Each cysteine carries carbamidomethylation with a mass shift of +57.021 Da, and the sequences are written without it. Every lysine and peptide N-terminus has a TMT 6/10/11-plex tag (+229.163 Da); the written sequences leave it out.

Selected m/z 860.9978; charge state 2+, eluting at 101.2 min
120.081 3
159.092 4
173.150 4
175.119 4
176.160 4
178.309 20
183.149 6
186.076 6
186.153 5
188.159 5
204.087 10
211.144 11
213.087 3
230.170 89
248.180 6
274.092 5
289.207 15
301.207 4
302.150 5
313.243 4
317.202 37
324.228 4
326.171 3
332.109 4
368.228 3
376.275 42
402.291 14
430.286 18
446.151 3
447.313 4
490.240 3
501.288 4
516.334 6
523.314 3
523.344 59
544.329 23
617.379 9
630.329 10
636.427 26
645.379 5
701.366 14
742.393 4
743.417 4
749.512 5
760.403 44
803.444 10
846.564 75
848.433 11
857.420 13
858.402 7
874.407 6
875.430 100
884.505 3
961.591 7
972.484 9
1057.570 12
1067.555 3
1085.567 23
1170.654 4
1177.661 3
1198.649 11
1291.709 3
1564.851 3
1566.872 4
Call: SLNTDDPLIFK
Probability correct: 0.99
Modifications: only the fixed ones
Error: -0.1 ppm
Protein match: Adenosine deaminase (Ada, P03958)
Protein positions: 291-301
Annotated peaks:
mz,ion
120.081,Imm-F
183.149,internal-PL-CO
211.144,internal-PL
213.087,internal-DP
230.170,tag ion
289.207,a(1)
317.202,b(1)
324.228,internal-PLI
326.171,internal-DPL
332.109,internal-TDD
376.275,y(1)
402.291,a(2)
430.286,b(2)
446.151,internal-NTDD
516.334,a(3)
523.344,y(2)
544.329,b(3)
617.379,a(4)
636.427,y(3)
645.379,b(4)
742.393,b(5)-H2O
749.512,y(4)
760.403,b(5)
846.564,y(5)
857.420,b(6)-H2O
858.402,b(6)-NH3
875.430,b(6)
961.591,y(6)
972.484,b(7)
1057.570,a(8)
1067.555,b(8)-H2O
1085.567,b(8)
1170.654,a(9)
1177.661,y(8)
1198.649,b(9)
1291.709,y(9)

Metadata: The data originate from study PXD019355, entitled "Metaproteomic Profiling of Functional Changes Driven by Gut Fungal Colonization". Source organism: Mus musculus. Conditions of this sample: material: jejunal tissue. The proteins underwent trypsin digestion. Spectra from Orbitrap Fusion Lumos, fragmentation method HCD.